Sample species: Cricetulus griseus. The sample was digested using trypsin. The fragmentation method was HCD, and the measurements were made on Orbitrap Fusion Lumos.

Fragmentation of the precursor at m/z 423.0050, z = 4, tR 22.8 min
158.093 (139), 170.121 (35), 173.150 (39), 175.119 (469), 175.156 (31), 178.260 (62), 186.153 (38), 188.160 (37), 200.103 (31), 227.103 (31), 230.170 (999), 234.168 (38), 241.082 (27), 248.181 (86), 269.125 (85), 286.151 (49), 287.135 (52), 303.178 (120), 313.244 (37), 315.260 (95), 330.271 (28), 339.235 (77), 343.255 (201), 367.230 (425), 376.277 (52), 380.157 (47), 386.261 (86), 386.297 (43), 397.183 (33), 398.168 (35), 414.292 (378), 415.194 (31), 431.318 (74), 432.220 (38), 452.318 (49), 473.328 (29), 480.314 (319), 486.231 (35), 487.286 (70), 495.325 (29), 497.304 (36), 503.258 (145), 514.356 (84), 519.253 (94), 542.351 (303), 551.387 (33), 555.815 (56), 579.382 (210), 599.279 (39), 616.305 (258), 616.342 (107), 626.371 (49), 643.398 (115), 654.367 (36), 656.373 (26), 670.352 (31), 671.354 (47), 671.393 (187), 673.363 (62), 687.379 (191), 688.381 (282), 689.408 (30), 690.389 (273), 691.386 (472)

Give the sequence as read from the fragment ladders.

The precursor ion (m/z 423.0050, charge 4+) has a neutral mass of 1687.991 Da.

y ladder as read from the C-terminus, with water plus a proton (19.018) as the base:
y1 175.119: +156.101 = R
y2 303.178: +128.059 = Q
y3 432.220: +129.042 = E
y4 519.253: +87.033 = S
y5 616.305: +97.052 = P
Remainder from the last y ion to MH+: 1072.69 = a gap of unknown composition

In the b series, reading runs from the N-terminus and begins at a proton (1.007):
b1 367.230: +366.223 = H with the terminal +229.16
b2 480.314: +113.084 = L/I
b3 579.382: +99.068 = V

Given the precursor mass, the b ion at 579.382 and the y ion at 616.305 break bonds that are 494.32 apart: a mass that would fit H + K(+229.16)

Result: [TMT6plex]-HLV[494.32 Da]PSEQR, incomplete where a mass is shown. Read L as L or I.

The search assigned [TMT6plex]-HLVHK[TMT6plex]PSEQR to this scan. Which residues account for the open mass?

HK[TMT6plex] weighs 494.317, for the gap of 494.32.
Calculated mass 1687.989 Da; observed 1687.991 Da.

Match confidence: 99%
Ions assigned:
- 158.09: y(1)-NH3
- 175.12: y(1)
- 230.17: whole tag
- 286.15: y(2)-NH3
- 303.18: y(2)
- 339.24: a(1)
- 367.23: b(1)
- 415.19: y(3)-NH3
- 432.22: y(3)
- 452.32: a(2)
- 480.31: b(2)
- 487.29: y(6)++
- 519.25: y(4)
- 542.35: int. K[TMT6plex]PS
- 551.39: a(3)
- 555.82: y(7)++
- 579.38: b(3)
- 599.28: y(5)-NH3
- 616.31: y(5)
- 671.39: int. K[TMT6plex]PSE